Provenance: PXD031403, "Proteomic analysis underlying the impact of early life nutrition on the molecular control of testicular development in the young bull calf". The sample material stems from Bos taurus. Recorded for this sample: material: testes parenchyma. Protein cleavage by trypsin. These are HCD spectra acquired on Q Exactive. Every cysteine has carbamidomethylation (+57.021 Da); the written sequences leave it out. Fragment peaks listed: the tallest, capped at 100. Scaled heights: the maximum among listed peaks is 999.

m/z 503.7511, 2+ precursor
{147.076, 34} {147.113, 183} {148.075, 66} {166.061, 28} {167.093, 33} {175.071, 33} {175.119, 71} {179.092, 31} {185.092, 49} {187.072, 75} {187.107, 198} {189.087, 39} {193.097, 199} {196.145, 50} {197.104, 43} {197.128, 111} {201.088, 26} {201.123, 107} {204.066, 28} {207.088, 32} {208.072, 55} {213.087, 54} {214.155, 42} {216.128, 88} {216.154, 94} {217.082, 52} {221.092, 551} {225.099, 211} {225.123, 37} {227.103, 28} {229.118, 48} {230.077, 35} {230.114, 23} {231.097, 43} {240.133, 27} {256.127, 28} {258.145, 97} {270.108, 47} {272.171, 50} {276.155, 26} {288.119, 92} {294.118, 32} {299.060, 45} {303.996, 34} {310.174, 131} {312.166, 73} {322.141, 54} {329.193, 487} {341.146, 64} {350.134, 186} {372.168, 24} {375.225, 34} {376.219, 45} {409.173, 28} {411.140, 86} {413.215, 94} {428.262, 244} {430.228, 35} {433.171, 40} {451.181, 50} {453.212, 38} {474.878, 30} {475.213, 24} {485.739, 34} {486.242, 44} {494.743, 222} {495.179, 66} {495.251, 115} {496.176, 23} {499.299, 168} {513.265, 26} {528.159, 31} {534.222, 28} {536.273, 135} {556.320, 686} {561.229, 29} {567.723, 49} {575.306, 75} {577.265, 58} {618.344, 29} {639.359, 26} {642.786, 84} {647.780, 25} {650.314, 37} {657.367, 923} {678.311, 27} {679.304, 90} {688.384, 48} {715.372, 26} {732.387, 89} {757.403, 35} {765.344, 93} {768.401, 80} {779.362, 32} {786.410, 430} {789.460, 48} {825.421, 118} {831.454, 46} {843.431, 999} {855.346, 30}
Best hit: YGETGAVGPR (0.99)
PTMs: none
Theoretical neutral mass: 1005.4880 Da
Error: -0.3 ppm
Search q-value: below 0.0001
Organism: Bos taurus
Stretches of unproven order: none
Ions assigned: 843.43 y9 | 657.37 y7 | 556.32 y6 | 221.09 b2 | 329.19 y3 | 786.41 y8 | 428.26 y4 | 494.74 precursor-H2O²⁺ | 193.10 a2 | 350.13 b3 | 499.30 y5 | 825.42 y9-H2O | 413.22 y9-H2O²⁺ | 288.12 int GET | 768.40 y8-H2O | 187.07 int GE | 312.17 y3-NH3 | 175.12 y1 | 213.09 int ET-H2O | 322.14 a3 | 451.18 b4 | 272.17 y2 | 270.11 int GET-H2O | 231.10 int ET | 433.17 b4-H2O | 650.31 a7 | 561.23 b6-H2O | 678.31 b7 | 639.36 y7-H2O | 230.11 int TGA